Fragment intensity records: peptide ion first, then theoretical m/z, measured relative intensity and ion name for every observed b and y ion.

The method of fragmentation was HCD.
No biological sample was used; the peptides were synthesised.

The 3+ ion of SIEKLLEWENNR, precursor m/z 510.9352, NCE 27
175.119 ... 30 [y1]
201.123 ... 280 [b2]
289.162 ... 60 [y2]
330.166 ... 30 [b3]
359.667 ... 140 [y5^2+]
403.205 ... 460 [y3]
407.239 ... 20 [b7^2+]
458.261 ... 40 [b4]
500.279 ... 20 [b8^2+]
532.247 ... 600 [y4]
571.345 ... 110 [b5]
601.320 ... 140 [y9^2+]
665.841 ... 1000 [y10^2+]
684.429 ... 110 [b6]
718.327 ... 560 [y5]
722.383 ... 50 [y11^2+]
813.472 ... 220 [b7]
847.369 ... 210 [y6]
960.453 ... 150 [y7]
999.551 ... 40 [b8]
1073.537 ... 130 [y8]

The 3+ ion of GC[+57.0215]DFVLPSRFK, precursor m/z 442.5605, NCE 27
218.059 ... 130 [b2]
317.687 ... 240 [y5^2+]
333.086 ... 70 [b3]
374.229 ... 110 [y6^2+]
423.763 ... 50 [y7^2+]
480.155 ... 60 [b4]
497.298 ... 80 [y8^2+]
537.314 ... 60 [y4]
554.811 ... 230 [y9^2+]
579.223 ... 80 [b5]
634.367 ... 1000 [y5]
747.451 ... 260 [y6]
846.520 ... 80 [y7]

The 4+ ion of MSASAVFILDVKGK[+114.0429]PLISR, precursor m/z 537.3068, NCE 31
175.119 ... 30 [y1]
219.080 ... 40 [b2]
262.151 ... 40 [y2]
290.117 ... 10 [b3]
293.190 ... 50 [y5^2+]
375.235 ... 60 [y3]
447.273 ... 20 [y11^3+]
448.186 ... 60 [b5]
488.319 ... 20 [y4]
506.817 ... 170 [y8^2+]
547.254 ... 120 [b6]
556.351 ... 380 [y9^2+]
585.372 ... 270 [y5]
613.864 ... 630 [y10^2+]
643.382 ... 10 [y17^3+]
670.406 ... 1000 [y11^2+]
694.323 ... 130 [b7]
726.948 ... 360 [y12^2+]
800.483 ... 290 [y13^2+]
807.407 ... 30 [b8]
827.510 ... 30 [y6]
850.017 ... 50 [y14^2+]
884.531 ... 220 [y7]
885.535 ... 130 [y15^2+]
929.051 ... 50 [y16^2+]
1012.626 ... 50 [y8]
1111.695 ... 10 [y9]
1226.722 ... 10 [y10]
1339.806 ... 10 [y11]

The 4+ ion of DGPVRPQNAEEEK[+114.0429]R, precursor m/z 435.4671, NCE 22
173.056 ... 170 [b2]
175.119 ... 30 [y1]
209.132 ... 20 [y2^2+]
263.143 ... 10 [b5^2+]
270.108 ... 10 [b3]
273.653 ... 10 [y3^2+]
338.175 ... 30 [y4^2+]
369.177 ... 20 [b4]
375.698 ... 10 [b7^2+]
402.696 ... 40 [y5^2+]
405.530 ... 60 [y9^3+]
417.257 ... 50 [y2]
432.720 ... 40 [b8^2+]
438.215 ... 50 [y6^2+]
457.564 ... 340 [y10^3+]
468.238 ... 30 [b9^2+]
490.587 ... 330 [y11^3+]
495.236 ... 60 [y7^2+]
522.938 ... 1000 [y12^3+]
525.278 ... 20 [b5]
532.760 ... 30 [b10^2+]
541.945 ... 100 [y13^3+]
546.299 ... 90 [y3]
607.792 ... 140 [y9^2+]
675.342 ... 140 [y4]
685.842 ... 30 [y10^2+]
735.376 ... 20 [y11^2+]
804.385 ... 80 [y5]
875.422 ... 10 [y6]

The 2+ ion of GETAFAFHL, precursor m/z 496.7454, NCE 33
132.102 ... 70 [y1]
187.071 ... 590 [b2]
269.161 ... 1000 [y2]
288.119 ... 200 [b3]
317.671 ... 40 [y5^2+]
359.156 ... 30 [b4]
416.229 ... 330 [y3]
431.198 ... 20 [b8^2+]
487.266 ... 390 [y4]
634.335 ... 760 [y5]
705.372 ... 300 [y6]
806.420 ... 260 [y7]

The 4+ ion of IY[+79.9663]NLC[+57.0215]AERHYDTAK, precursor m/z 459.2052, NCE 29
147.113 ... 370 [y1]
218.150 ... 160 [y2]
299.148 ... 70 [y5^2+]
319.198 ... 240 [y3]
357.121 ... 300 [b2]
417.524 ... 70 [y10^3+]
434.225 ... 280 [y4]
471.164 ... 1000 [b3]
505.874 ... 350 [b11^3+]
510.249 ... 170 [y8^2+]
539.557 ... 70 [b12^3+]
545.767 ... 890 [y9^2+]
574.243 ... 100 [y13^3+]
584.248 ... 210 [b4]
597.288 ... 160 [y5]
619.263 ... 70 [b9^2+]
625.783 ... 630 [y10^2+]
682.325 ... 270 [y11^2+]
739.346 ... 80 [y12^2+]
758.308 ... 110 [b11^2+]

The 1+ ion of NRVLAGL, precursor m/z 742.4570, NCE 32
189.123 ... 114 [y2]
260.160 ... 159 [y3]
271.151 ... 1000 [b2]
370.220 ... 455 [b3]
373.245 ... 182 [y4]
472.313 ... 114 [y5]
483.304 ... 273 [b4]
554.341 ... 386 [b5]
611.362 ... 386 [b6]
628.414 ... 91 [y6]